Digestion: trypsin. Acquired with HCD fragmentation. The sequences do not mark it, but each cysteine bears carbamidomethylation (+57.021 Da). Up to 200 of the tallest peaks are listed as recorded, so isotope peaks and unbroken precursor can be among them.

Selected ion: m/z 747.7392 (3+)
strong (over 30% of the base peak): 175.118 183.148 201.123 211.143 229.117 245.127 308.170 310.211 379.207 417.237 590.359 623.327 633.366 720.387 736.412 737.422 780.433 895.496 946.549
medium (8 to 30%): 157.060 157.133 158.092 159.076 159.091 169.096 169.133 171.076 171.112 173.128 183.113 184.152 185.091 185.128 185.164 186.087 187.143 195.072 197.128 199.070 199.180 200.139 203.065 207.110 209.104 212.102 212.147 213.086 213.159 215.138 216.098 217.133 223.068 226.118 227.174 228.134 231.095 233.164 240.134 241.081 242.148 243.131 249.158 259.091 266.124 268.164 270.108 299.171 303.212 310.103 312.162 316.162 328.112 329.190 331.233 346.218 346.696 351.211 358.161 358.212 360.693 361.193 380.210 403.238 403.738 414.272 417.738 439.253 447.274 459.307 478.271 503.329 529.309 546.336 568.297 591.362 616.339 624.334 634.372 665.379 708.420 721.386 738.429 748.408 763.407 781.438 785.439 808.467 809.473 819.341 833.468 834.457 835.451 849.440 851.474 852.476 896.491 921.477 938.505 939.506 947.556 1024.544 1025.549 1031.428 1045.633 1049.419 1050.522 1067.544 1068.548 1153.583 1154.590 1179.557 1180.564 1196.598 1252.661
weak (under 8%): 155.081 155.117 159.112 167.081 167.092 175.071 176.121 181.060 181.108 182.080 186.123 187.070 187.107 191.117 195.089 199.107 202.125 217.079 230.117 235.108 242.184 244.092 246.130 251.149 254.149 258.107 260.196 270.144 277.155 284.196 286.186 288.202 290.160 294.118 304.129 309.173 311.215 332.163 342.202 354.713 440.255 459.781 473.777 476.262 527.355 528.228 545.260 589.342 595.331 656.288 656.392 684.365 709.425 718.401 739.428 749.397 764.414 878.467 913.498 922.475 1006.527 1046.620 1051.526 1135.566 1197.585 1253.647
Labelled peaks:
y1 +R	175.12
y2 +K(carb)	346.22
y3 +L	459.31
y4 +S	546.34
y5 +S	633.37
y6 +F	780.43
y7 +A	851.47
y8 +S	938.51
y9 +E	1067.54
y10 +E	1196.60
b2 +LG	171.11
b3 +H	308.17
b4 +A	379.21
b5 +P	476.26
b6 +F	623.33
b6++	312.16
b7 +I	736.41
b8 +P	833.47
b8++	417.24
b9 +L	946.55
b9++	473.78
y1-NH3	158.09
y2-NH3	329.19
y4-NH3	529.31
y5-NH3	616.34
y6-NH3	763.41
y7-NH3	834.46
y8-NH3	921.48
y9-NH3	1050.52
y10-NH3	1179.56
b3-H2O	290.16
b7-H2O	718.40
a4	351.21
a6	595.33
a7	708.42
GHA internal	266.12
PLV internal	310.21
APF internal	316.16
LVE internal	342.20
VEE internal	358.16
PFI internal	358.21
PLVE internal	439.25
PLVEE internal	568.30
y1 iso1	176.12
b3 iso1	309.17
PLV internal iso1	311.22
b4 iso1	380.21
b8++ iso1	417.74
PLVE internal iso1	440.26
b6 iso1	624.33
y5 iso1	634.37
a7 iso1	709.43
b7 iso1	737.42
b7 iso2	738.43
b7 iso3	739.43
y6-NH3 iso1	764.41
y6 iso1	781.44
y7 iso1	852.48
y8-NH3 iso1	922.48
y8 iso1	939.51
b9 iso1	947.56
y9-NH3 iso1	1051.53
y9 iso1	1068.55
y10-NH3 iso1	1180.56
Possible identities:
  LGHAPFIPLVEESAFSSLK(carb)R (confidence 90%)
PTMs: carbamylation on K19
Theoretical neutral mass: 2240.1954 Da
Error: +0.2 ppm
Share of listed intensity explained: 42%
Backbone bonds with an ion: 18 of 19
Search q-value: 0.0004
Neutral mass: 2240.196 Da
Residues the ladder does not order: L1-G2